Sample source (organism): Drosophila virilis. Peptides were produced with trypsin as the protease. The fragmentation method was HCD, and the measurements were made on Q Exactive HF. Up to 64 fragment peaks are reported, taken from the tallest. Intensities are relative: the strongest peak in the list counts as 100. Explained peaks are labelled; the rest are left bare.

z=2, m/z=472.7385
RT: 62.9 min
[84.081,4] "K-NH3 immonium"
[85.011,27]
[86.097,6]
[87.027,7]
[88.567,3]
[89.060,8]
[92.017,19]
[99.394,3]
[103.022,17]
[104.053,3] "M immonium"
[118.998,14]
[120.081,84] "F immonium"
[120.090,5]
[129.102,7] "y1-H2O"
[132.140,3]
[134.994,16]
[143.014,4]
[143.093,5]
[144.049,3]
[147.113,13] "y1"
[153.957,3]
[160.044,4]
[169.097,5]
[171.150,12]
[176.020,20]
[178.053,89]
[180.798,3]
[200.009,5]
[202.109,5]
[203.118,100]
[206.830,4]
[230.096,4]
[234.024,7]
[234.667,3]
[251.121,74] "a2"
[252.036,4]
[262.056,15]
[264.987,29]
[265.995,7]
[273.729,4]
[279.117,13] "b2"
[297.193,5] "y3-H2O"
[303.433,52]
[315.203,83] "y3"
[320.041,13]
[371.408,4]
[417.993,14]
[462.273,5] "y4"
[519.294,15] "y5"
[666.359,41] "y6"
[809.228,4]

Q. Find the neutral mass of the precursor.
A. 943.462 Da = 2 × (m/z − 1.00728).

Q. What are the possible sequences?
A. FMFGFPAK
Posterior probability: 0.99

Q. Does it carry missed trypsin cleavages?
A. Zero.